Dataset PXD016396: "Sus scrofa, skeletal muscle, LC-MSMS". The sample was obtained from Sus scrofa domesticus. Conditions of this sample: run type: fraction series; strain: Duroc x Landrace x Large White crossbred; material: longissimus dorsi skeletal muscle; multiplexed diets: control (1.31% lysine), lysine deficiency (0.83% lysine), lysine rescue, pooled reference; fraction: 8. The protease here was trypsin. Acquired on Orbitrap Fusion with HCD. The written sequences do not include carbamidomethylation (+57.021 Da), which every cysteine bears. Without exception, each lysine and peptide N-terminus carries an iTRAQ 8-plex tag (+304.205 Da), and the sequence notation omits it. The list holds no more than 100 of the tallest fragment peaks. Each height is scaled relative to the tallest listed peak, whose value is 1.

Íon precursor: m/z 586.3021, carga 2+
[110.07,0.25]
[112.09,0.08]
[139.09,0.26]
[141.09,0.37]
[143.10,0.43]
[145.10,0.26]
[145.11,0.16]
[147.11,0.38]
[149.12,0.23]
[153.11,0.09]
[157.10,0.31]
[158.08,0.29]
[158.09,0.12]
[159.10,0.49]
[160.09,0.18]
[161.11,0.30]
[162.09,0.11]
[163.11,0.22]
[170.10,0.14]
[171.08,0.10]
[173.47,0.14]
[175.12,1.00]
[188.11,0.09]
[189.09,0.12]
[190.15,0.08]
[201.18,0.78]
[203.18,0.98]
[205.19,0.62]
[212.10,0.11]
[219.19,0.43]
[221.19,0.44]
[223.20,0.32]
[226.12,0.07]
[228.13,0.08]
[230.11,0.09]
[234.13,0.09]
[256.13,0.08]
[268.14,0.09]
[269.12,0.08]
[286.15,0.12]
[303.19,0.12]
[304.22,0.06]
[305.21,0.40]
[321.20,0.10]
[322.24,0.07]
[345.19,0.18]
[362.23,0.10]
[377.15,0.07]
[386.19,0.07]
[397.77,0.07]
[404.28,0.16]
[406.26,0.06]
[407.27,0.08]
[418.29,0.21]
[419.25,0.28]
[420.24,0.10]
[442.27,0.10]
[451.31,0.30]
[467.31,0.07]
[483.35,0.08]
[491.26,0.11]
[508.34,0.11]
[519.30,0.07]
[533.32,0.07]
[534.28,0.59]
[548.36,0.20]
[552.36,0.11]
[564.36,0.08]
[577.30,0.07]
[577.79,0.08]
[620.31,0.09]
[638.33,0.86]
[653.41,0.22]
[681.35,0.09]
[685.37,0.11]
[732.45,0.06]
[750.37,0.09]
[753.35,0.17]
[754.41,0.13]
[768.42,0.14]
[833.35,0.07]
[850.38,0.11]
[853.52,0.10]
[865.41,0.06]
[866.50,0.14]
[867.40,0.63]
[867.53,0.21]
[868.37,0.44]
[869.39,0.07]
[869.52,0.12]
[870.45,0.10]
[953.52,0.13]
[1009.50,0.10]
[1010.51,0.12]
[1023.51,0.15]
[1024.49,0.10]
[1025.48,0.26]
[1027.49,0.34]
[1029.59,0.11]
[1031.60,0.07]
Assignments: {"175.12": "y1", "638.33": "y5", "534.28": "b2", "419.25": "b1", "753.35": "y6", "158.09": "y1-NH3", "286.15": "y2-NH3", "491.26": "y4", "750.37": "b4-H2O", "681.35": "b3", "620.31": "y5-H2O", "112.09": "immonium R-NH3", "577.79": "precursor-NH3++", "577.30": "precursor-H2O++"}
Putative peptide: NDFSTQR [probable]
Modified residues: only the fixed ones; Elemental formula: C42[13C]7H78N15[15N]O17; Monoisotopic mass: 1170.5936 Da; Precursor mass error: -3.4 ppm; Explained intensity: 19%; Bond coverage: 4 of 6; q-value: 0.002; Measured neutral mass: 1170.590 Da